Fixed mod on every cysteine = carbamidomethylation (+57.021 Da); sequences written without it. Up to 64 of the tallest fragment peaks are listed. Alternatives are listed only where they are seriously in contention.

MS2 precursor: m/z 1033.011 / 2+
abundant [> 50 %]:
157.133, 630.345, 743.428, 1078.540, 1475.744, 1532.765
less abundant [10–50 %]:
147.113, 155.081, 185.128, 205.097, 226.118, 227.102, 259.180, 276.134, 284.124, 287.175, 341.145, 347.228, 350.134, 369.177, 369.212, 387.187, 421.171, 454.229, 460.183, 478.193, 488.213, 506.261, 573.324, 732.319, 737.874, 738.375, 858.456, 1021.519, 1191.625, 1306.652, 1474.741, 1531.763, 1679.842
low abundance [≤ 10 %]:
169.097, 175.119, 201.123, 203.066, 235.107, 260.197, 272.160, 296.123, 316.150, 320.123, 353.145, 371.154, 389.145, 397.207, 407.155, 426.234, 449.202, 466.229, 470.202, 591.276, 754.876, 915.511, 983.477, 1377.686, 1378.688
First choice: AISDFGPADIGYDIGPESIK
Assignment confidence: 99%
Chemical formula: C93H141N21O32; Matched intensity: 81%; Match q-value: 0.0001; Protein: Phosphoglycerate kinase (pgk, B5Y8I0); Species: Coprothermobacter proteolyticus
What each peak is: y1 147.11, y2 260.20, y3 347.23, y5 573.32, y6 630.35, y7 743.43, y8 858.46, y9 1021.52, y10 1078.54, y11 1191.63, y12 1306.65, y13 1377.69, y14 1474.74, y14²⁺ 737.87, y15 1531.76, b2 185.13, b3 272.16, b4 387.19, b6 591.28, b4-H2O 369.18, a2 157.13, int. GP 155.08, int. PA 169.10, int. IS 201.12, int. SD 203.07, int. FG 205.10, int. GPA 226.12, int. PE 227.10, int. PAD 284.12, int. ISD 316.15, int. DFG 320.12, int. GPAD 341.15, int. SDF 350.13, int. GPES 371.15, int. PADI 397.21, int. SDFG 407.16, int. DIGY 449.20, int. PADIG 454.23, y14²⁺+i 738.38, y13+i 1378.69, y14+i 1475.74, y15+i 1532.77

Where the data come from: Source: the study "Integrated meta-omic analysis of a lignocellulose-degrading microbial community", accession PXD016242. Sample details: organism: SEM1b microbial consortium (Ruminiclostridium thermocellum, Coprothermobacter proteolyticus, Methanothermobacter thermautotrophicus and others); material: cells from culture; medium: spruce cellulose medium; time: 18 h. Proteins were proteolysed with trypsin. MS/MS on Q Exactive, fragmentation by HCD.